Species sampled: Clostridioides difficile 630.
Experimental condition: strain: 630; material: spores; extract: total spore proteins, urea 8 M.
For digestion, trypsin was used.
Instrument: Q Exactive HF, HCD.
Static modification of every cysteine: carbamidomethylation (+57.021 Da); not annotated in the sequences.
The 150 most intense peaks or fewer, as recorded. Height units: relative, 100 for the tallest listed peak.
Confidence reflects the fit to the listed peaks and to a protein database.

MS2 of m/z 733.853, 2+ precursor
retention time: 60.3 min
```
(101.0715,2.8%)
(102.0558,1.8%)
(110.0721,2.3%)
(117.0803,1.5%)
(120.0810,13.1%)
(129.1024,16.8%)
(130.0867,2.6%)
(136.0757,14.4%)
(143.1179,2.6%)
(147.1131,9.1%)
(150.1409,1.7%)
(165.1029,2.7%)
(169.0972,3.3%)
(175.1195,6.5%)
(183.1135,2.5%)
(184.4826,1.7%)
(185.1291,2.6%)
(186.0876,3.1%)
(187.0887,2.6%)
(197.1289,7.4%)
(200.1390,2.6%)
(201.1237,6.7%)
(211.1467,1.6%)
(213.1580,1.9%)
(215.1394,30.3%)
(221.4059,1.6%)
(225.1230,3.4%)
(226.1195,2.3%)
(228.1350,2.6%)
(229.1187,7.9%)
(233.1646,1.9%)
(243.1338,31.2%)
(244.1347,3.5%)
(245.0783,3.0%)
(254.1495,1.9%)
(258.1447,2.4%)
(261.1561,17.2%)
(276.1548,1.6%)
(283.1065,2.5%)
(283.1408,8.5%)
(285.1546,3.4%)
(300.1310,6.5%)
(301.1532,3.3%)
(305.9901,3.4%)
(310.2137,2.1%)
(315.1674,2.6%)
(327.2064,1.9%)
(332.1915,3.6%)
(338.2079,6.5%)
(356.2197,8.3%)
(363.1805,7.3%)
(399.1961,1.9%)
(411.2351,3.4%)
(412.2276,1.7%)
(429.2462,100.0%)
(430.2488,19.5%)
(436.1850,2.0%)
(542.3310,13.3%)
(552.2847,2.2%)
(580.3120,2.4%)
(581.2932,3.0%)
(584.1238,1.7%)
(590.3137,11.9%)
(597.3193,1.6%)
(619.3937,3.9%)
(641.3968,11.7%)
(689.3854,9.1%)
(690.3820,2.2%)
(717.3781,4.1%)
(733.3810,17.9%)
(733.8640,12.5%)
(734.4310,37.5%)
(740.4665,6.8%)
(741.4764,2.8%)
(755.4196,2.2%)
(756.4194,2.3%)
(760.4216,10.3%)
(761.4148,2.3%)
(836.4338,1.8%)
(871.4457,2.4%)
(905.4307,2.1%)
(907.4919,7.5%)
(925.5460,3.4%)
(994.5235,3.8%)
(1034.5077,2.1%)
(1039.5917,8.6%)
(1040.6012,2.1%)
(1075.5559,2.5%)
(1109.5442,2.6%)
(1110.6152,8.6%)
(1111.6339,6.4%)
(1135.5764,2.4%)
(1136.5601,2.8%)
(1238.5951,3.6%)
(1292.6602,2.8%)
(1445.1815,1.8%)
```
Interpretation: IDEDSFAVSNLEK (99%)
Modifications: none
Chemical formula: C63H99N15O25
Theoretical neutral mass: 1465.6937 Da
Matched intensity: 17%
Bond coverage: 9 of 12
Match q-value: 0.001
Taxon: Clostridioides difficile
Precursor neutral mass: 1465.691 Da
Assignments: y1-H2O at 129.10; Imm-F at 120.08; y5 at 590.31; y7 at 760.42; y1 at 147.11; y6 at 689.39; b2 at 229.12; y8 at 907.49; a2 at 201.12; y9 at 994.52; y11 at 1238.60; y1-NH3 at 130.09; y10 at 1109.54; y2-H2O at 258.14; Imm-E at 102.06; y2 at 276.15
Looks chimeric with: ELIANGQVVIPANK/2 at m/z 733.42, with b2 at 243.13; y2 at 261.16; y3 at 332.19; b3 at 356.22; y4 at 429.25; y5 at 542.33; y6 at 641.40; y7 at 740.47; y9 at 925.55; y10 at 1039.59